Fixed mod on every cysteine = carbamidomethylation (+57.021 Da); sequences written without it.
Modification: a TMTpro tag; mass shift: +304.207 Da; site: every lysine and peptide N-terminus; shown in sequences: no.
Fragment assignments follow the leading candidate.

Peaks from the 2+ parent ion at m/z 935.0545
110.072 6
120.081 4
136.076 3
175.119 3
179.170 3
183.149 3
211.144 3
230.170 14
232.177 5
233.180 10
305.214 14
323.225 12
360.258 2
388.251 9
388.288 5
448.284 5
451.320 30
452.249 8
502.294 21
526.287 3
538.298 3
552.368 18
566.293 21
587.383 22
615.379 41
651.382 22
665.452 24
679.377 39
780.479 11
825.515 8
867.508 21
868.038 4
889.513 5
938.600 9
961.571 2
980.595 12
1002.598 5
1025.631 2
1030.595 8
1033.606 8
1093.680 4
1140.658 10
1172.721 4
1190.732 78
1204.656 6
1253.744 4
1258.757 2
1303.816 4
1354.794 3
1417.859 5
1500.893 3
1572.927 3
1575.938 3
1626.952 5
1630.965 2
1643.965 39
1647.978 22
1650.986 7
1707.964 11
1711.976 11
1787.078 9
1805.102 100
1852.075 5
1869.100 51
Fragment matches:
y1: 451.320
y2: 552.368
y3: 665.452
y4: 780.479
y5: 867.508
y6: 980.595
y7: 1093.680
y8: 1190.732
y9: 1303.816
y10: 1417.859
b1: 452.249
b2: 566.293
b3: 679.377
b5: 889.513
b6: 1002.598
b8: 1204.656
y8-18: 1172.721
b2-64: 502.294
b3-64: 615.379
b5-64: 825.515
b6-64: 938.600
b7-64: 1025.631
b8-64: 1140.658
b9-64: 1253.744
b10-64: 1354.794
a2: 538.298
a3: 651.382
prec: 1869.100
int PLLSD: 526.287
whole tag: 305.214
Matches:
  M(ox)NIPLLSDLTK [99%]
Mods: oxidation on M1; Calculated monoisotopic mass: 1868.0938 Da; Precursor mass error: +0.3 ppm; Explained intensity: 58%; Backbone bonds with an ion: 10 of 10; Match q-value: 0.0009; Source protein: Thioredoxin-dependent peroxide reductase, mitochondrial (PRDX3, A0A9F2QC88); Position in protein: 158-168; Precursor neutral mass: 1868.094 Da

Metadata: Sample source (organism): Python bivittatus. Experimental condition: material: heart ventricle tissue; mixed: pooled feeding timepoints (TMT multiplex). Cleaved with trypsin. Instrument used: Q Exactive HF-X. Fragment m/z values are singly charged equivalents where a charge could be assigned, and as recorded otherwise.